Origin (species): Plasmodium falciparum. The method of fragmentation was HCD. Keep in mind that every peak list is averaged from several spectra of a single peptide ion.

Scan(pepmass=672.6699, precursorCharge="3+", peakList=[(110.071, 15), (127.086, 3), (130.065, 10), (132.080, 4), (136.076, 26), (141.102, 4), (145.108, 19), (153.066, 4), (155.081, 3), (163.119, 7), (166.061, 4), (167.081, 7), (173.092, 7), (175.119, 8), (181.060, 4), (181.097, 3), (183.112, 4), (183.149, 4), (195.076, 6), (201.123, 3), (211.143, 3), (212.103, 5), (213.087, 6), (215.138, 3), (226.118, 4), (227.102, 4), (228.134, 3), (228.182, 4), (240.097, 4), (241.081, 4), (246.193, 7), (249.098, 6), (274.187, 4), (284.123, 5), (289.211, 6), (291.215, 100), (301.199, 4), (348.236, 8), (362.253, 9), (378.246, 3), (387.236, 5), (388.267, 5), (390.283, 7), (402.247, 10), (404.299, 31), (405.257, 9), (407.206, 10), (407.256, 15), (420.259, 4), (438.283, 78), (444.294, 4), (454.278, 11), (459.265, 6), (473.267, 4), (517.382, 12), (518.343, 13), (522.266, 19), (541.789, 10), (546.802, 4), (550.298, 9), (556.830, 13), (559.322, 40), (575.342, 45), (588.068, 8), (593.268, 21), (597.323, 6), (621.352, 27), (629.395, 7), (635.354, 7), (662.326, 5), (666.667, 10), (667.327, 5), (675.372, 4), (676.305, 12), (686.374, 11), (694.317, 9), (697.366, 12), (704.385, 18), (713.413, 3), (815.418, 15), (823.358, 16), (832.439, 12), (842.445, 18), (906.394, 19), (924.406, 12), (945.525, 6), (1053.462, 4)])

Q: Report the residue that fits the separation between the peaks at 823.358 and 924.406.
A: The residue matching the gap of 101.048 is threonine (T), residue mass 101.048.

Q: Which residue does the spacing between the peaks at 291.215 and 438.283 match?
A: gap=147.068; residue=phenylalanine (F); residue mass=147.068

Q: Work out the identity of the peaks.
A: 291.215 is y1, 438.283 is y2, 575.342 is y3, 704.385 is y4, 832.439 is y5, 945.525 is y6, 473.267 is y6(2+), 546.802 is y7(2+), 597.323 is y8(2+), 407.206 is b2, 593.268 is b4, 694.317 is b5, 823.358 is b6, 924.406 is b7, 274.187 is y1-17, 686.374 is y4-18, 815.418 is y5-17, 676.305 is b5-18, 906.394 is b7-18, 1053.462 is b8-18, 666.667 is p-18(3+), 110.071 is imm. H, 145.108 is intact tag

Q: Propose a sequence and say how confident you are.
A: [+144.1021]-FDGETETFLQEHFK[+144.1021]
Reliability: very high

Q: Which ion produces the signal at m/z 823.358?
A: Ion: b6. m/z: 823.358. Corresponds to the first 6 residues (FDGETE), charge 1+.